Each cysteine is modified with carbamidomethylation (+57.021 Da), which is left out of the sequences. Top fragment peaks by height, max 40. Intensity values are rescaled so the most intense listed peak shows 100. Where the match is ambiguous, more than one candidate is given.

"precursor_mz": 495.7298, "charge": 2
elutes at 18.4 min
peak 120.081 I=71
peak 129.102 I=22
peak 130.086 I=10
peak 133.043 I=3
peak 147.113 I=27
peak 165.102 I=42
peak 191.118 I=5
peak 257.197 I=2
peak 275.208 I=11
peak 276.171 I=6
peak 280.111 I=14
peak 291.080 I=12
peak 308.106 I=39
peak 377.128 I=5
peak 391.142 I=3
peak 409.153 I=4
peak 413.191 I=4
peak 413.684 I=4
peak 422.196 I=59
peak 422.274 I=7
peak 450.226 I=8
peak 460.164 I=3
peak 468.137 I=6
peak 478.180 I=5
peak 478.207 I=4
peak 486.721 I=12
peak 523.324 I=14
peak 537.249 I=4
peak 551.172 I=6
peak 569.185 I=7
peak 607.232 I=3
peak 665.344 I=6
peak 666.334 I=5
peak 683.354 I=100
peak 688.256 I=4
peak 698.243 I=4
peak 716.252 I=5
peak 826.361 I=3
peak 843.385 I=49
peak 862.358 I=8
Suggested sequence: FCCTFKK
ID confidence: 0.99
Calculated mass: 989.4463 Da
Share of listed intensity explained: 85%
Backbone bonds with an ion: 6 of 6
Observed mass: 989.445 Da
Labelled peaks: imm F (120.08); y1-H2O (129.10); y1-NH3 (130.09); imm C(cam) (133.04); y1 (147.11); y2-H2O (257.20); y2 (275.21); int(FK) (276.17); a2 (280.11); b2 (308.11); int(CTF-H2O) (391.14); int(CTF) (409.15); y6-H2O 2+ (413.19); y6-NH3 2+ (413.68); y6 2+ (422.20); y3 (422.27); b3 (468.14); parent-H2O 2+ (486.72); y4 (523.32); int(CTFK) (537.25); b4-H2O (551.17); b4 (569.19); y5-H2O (665.34); y5-NH3 (666.33); y5 (683.35); a5 (688.26); b5-H2O (698.24); b5 (716.25); y6-NH3 (826.36); y6 (843.39)

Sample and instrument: The sample: run type: standard. Fragmentation used: HCD. Source: synthetic peptides.